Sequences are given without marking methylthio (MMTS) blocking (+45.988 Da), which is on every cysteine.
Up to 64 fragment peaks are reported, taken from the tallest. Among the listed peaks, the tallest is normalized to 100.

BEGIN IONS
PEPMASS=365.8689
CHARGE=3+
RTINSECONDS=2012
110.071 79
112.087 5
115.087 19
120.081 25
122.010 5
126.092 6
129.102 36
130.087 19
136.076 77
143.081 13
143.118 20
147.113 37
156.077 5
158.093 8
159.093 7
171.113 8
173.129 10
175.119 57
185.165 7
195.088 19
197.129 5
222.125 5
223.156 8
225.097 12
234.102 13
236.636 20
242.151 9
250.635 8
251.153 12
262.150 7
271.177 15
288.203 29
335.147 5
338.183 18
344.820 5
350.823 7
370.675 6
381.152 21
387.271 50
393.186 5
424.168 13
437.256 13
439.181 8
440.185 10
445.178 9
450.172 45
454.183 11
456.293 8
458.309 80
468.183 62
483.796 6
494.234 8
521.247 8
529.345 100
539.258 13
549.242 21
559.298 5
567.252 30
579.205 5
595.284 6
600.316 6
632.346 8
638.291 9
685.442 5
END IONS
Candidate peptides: {"HGGESVAAVLR": "confident"}
Elemental formula: C46H78N16O15; Theoretical neutral mass: 1094.5833 Da; Mass error: +1.5 ppm; Bonds covered: 8 of 10
Explained peaks: {"110.071": "immonium H", "112.087": "immonium R-NH3", "115.087": "int. AA-CO", "143.081": "int. AA", "143.118": "int. VA-CO", "158.093": "y(1)-NH3", "171.113": "int. VA", "175.119": "y(1)", "195.088": "b(2)", "242.151": "int. VAA", "271.177": "y(2)-NH3", "288.203": "y(2)", "381.152": "b(4)", "387.271": "y(3)", "450.172": "b(5)-H2O", "458.309": "y(4)", "468.183": "b(5)", "529.345": "y(5)", "539.258": "a(6)", "549.242": "b(6)-H2O", "567.252": "b(6)", "638.291": "b(7)"}

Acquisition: In terms of species, the sample is from Rattus norvegicus. Sample conditions: strain: BXH6 recombinant inbred; material: liver; genotype: Tuft1 nonsense mutant. The protease used was trypsin. Precursors were fragmented using HCD; instrument: Orbitrap Exploris 480.